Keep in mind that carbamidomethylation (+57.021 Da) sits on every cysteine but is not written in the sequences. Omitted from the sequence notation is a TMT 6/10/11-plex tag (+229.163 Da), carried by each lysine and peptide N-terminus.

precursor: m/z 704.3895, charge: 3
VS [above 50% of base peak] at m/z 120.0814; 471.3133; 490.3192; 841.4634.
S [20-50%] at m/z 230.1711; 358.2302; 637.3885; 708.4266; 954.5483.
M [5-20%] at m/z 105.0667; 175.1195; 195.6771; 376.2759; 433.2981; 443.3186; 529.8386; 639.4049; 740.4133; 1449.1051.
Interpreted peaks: y1+ 376.2759, y2+ 433.2981, y3+ 490.3192, y4+ 637.3885, y5+ 708.4266, b1+ 358.2302, b2+ 471.3133, b4+ 639.4049, b6+ 841.4634, b7+ 954.5483, a2+ 443.3186, Imm-F 120.0814, whole tag 230.1711
Likeliest peptide: QIPASDLFSSQAFGGK
Reliability: almost certain
Error: +0.1 ppm
Intensity explained: 91%
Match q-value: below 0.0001
Source protein: Serotransferrin (tfa, B8JL43)
Residues: 274-289
Order taken from the database: P3-A4, S5-D6, F8-Q11

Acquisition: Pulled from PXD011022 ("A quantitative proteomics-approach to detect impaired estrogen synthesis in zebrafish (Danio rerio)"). The biological material was derived from Danio rerio. Sample details: material: testis; time: 21 days exposure. The protease here was trypsin. The measurements were made on Q Exactive.